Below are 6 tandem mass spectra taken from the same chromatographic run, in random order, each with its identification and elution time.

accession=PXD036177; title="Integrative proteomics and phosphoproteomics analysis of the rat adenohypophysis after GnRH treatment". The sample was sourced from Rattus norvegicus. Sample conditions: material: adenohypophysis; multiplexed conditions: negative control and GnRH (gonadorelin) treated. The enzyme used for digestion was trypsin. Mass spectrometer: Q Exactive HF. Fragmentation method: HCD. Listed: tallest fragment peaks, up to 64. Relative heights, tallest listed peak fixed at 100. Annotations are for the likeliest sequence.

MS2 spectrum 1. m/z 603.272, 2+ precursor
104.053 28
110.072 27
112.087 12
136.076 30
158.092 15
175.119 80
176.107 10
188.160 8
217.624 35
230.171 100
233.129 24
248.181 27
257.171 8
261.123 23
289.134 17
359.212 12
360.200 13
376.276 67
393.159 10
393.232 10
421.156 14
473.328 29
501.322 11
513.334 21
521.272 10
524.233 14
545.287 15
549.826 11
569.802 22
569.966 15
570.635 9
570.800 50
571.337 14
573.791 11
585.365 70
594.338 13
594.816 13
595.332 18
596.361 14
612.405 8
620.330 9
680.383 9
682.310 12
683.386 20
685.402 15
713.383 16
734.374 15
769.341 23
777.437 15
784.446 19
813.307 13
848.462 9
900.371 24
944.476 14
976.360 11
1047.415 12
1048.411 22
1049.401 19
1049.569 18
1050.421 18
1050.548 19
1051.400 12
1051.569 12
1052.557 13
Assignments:
ion	m/z
immonium M	104.053
immonium R-NH3	112.087
immonium Y	136.076
y1-NH3	158.092
y1	175.119
tag ion	230.171
y2-NH3	289.134
b1	393.232
y4	524.233
b3	682.310
b4	769.341
y6	813.307
Likeliest peptide: [TMT6plex]-YC[Carbamidomethyl]ESMMR
Reliability: 98%
RT (min): 22.3

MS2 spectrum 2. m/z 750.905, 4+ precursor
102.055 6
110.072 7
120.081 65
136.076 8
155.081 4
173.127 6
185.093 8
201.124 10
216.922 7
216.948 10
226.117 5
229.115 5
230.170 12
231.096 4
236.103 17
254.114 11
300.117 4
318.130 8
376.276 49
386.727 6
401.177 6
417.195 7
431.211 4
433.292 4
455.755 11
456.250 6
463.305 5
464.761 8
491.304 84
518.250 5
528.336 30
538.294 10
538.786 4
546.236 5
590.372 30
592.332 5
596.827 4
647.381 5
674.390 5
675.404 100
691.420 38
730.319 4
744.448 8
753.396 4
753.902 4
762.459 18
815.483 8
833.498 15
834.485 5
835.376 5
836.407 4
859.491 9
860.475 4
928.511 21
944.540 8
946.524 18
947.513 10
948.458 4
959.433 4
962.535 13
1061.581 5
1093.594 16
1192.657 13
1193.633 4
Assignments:
ion	m/z
immonium E	102.055
immonium F	120.081
internal VT-CO	173.127
internal PS	185.093
internal VT	201.124
tag ion	230.170
internal TE	231.096
internal TTD-H2O	300.117
internal TTD	318.130
y1	376.276
y2	491.304
b4	528.336
y3	590.372
y4-NH3	674.390
b5	675.404
y4	691.420
y5-H2O	744.448
y5	762.459
y6-H2O	815.483
y6	833.498
b7	859.491
b8-H2O	928.511
b8	946.524
y7	962.535
b9	1093.594
b10	1192.657
Likeliest peptide: [TMT6plex]-GAGLFPSSFVTTDLSTEVEAATVDK[TMT6plex]
Reliability: 99%
RT (min): 53.6

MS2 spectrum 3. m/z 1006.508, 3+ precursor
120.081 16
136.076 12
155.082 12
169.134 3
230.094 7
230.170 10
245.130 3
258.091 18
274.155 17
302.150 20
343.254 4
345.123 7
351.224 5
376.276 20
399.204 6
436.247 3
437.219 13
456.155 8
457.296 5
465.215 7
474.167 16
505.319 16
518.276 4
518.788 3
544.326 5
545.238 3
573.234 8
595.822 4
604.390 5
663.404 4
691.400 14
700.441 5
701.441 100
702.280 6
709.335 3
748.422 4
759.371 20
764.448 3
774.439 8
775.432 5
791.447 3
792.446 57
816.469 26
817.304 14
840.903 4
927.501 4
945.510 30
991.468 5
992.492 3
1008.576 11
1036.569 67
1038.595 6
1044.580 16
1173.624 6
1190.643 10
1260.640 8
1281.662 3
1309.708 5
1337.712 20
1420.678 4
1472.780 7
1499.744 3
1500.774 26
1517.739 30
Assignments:
ion	m/z
immonium F	120.081
immonium Y	136.076
internal PG	155.082
internal PC[Carbamidomethyl]-CO	230.094
tag ion	230.170
internal PF	245.130
internal PC[Carbamidomethyl]	258.091
internal FPG	302.150
b1	343.254
internal PC[Carbamidomethyl]S	345.123
y4 2+	351.224
y1	376.276
internal PFPG	399.204
b2	457.296
internal PGFY	465.215
internal PC[Carbamidomethyl]SE	474.167
y2	505.319
b3	544.326
internal PC[Carbamidomethyl]SEV	573.234
y3	604.390
a4	663.404
b4	691.400
y4	701.441
internal PC[Carbamidomethyl]SEVE	702.280
internal PFPGFY	709.335
y11 2+	759.371
a5	764.448
b5-H2O	774.439
b5	792.446
y5	816.469
y12 2+	840.903
y6-H2O	927.501
y6	945.510
y15 2+	991.468
a7	1008.576
b7	1036.569
y7	1044.580
y8	1173.624
b9	1190.643
a10	1309.708
b10	1337.712
y10	1420.678
a11	1472.780
b11	1500.774
y11	1517.739
Likeliest peptide: [TMT6plex]-INSFTPFPGFYPC[Carbamidomethyl]SEVEDPVEK[TMT6plex]
Reliability: 99%
RT (min): 51.5

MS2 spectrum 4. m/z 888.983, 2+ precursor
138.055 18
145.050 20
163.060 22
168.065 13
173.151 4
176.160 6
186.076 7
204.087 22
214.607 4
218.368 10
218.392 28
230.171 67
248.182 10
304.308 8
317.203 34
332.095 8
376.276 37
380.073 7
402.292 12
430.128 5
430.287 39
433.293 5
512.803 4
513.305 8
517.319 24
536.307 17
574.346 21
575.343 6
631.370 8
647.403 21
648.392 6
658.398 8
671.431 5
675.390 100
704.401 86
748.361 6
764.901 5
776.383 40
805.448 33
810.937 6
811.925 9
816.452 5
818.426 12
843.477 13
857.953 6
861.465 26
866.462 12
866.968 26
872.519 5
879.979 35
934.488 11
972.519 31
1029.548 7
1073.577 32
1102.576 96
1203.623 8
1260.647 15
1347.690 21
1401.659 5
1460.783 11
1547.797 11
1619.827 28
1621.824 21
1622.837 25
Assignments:
ion	m/z
tag ion	230.171
b1	317.203
y1	376.276
a2	402.292
b2	430.287
b3	517.319
y2	536.307
b4	574.346
b5	675.390
y4	704.401
y5	805.448
b7	843.477
precursor-H2O 2+	879.979
y6	934.488
b8	972.519
b9	1073.577
y8	1102.576
y9	1203.623
y10	1260.647
y11	1347.690
y12	1460.783
Likeliest peptide: [TMT6plex]-SISGTPAETPAC[Carbamidomethyl]K[TMT6plex]
Reliability: 99%
RT (min): 26.0

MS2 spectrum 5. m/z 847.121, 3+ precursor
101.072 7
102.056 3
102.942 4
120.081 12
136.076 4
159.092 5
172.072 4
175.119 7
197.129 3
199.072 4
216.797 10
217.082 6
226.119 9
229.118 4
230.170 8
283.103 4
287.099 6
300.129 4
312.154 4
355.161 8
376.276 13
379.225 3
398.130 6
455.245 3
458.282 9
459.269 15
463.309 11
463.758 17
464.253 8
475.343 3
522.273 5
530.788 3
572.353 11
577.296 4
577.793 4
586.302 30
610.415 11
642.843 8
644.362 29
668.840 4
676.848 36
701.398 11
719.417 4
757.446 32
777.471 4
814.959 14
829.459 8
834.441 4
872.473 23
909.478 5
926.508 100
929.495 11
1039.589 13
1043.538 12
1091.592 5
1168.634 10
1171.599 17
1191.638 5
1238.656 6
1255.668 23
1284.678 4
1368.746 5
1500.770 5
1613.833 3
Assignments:
ion	m/z
immonium Q	101.072
immonium E	102.056
immonium W	159.092
internal GN	172.072
y1	175.119
internal SE-H2O	199.072
internal SE	217.082
internal PQ	226.119
internal LD	229.118
tag ion	230.170
internal DGN	287.099
internal GNQ	300.129
internal PQE	355.161
y8-NH3 2+	455.245
b2	458.282
y4	459.269
y8 2+	463.758
y5	572.353
b3	644.362
y6	701.398
b4	757.446
y7	829.459
y15 2+	834.441
b5	872.473
y8-NH3	909.478
y8	926.508
b6	929.495
y9	1039.589
b7	1043.538
y10	1168.634
b8	1171.599
y11	1255.668
b9	1284.678
y12	1368.746
b11	1500.770
b12	1613.833
Likeliest peptide: [TMT6plex]-DLWLDGNQLSELPQEIGNLR
Reliability: 99%
RT (min): 52.9

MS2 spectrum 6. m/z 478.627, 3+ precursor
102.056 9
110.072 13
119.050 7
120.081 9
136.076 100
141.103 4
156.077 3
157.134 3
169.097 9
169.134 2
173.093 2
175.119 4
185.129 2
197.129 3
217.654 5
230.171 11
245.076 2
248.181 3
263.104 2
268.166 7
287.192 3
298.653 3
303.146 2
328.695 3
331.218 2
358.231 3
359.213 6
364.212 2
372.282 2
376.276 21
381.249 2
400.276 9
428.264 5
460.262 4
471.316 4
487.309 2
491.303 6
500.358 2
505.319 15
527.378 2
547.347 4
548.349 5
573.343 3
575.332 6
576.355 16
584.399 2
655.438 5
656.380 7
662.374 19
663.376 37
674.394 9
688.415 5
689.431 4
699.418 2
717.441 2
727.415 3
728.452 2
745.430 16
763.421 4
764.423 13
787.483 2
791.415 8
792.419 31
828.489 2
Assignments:
ion	m/z
immonium E	102.056
tag ion	230.171
b1	331.218
y1	376.276
b2	460.262
y2-H2O	487.309
y2	505.319
b3	573.343
y3	576.355
b4-H2O	656.380
b4	674.394
b5-H2O	727.415
b5	745.430
Likeliest peptide: [TMT6plex]-TELTALAEK[TMT6plex]
Reliability: 99%
RT (min): 39.7